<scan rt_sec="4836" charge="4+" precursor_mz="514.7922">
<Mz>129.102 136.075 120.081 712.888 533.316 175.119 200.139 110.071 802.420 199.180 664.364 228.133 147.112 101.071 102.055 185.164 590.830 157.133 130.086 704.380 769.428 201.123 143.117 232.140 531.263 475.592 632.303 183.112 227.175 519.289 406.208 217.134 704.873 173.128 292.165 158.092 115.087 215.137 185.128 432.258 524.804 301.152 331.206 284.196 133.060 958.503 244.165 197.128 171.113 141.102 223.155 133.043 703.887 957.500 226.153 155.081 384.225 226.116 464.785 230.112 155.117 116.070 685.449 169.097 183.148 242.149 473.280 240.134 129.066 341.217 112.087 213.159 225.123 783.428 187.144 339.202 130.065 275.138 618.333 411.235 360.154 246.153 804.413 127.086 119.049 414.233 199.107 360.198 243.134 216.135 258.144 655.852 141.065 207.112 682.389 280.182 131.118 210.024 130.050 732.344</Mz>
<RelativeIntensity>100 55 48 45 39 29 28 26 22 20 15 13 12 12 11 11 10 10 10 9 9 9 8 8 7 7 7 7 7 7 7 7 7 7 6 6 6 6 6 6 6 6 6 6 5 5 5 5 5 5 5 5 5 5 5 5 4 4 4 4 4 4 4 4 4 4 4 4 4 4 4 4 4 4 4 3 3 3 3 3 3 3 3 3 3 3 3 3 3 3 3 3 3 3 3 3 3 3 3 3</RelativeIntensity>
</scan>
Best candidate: YKNILPFDHSRVILQGR [almost certain]
Modifications: none
Chemical formula: C94H150N28O24
Precursor mass error: +0.9 ppm
Intensity explained: 52%
Bonds covered: 12 of 16
Protein: Tyrosine-protein phosphatase non-receptor type 6 (PTPN6, P29350)
Position in protein: 276-292
Precursor neutral mass: 2055.140 Da
Marked peaks:
- imm Q, 101.071
- imm H, 110.071
- imm R-NH3, 112.087
- imm F, 120.081
- imm Y, 136.075
- y(1)-NH3+, 158.092
- y(1)+, 175.119
- VI-CO internal, 185.164
- IL-CO internal, 199.180
- NI-CO internal, 200.139
- VI internal, 213.159
- IL internal, 227.175
- NI internal, 228.133
- y(2)+, 232.140
- LQ internal, 242.149
- b(2)-NH3+, 275.138
- b(2)+, 292.165
- NIL internal, 341.217
- PFD internal, 360.154
- y(3)+, 360.198
- b(3)+, 406.208
- y(8)++, 464.785
- y(4)+, 473.280
- y(12)+++, 475.592
- b(4)+, 519.289
- y(9)-NH3++, 524.804
- y(9)++, 533.316
- y(10)++, 590.830
- y(11)-NH3++, 655.852
- y(11)++, 664.364
- y(12)-H2O++, 703.887
- y(12)-NH3++, 704.380
- y(12)++, 712.888
- y(13)++, 769.428
- b(13)-H2O++, 783.428

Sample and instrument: The sample was obtained from Homo sapiens. Conditions of this sample: material: peripheral blood mononuclear cells; treatment: inflammatory stimulation; extract: cytoplasmic protein fraction; method: Q Exactive, shotgun LC-MS/MS. Digestion was done with trypsin. Spectra were acquired by HCD fragmentation.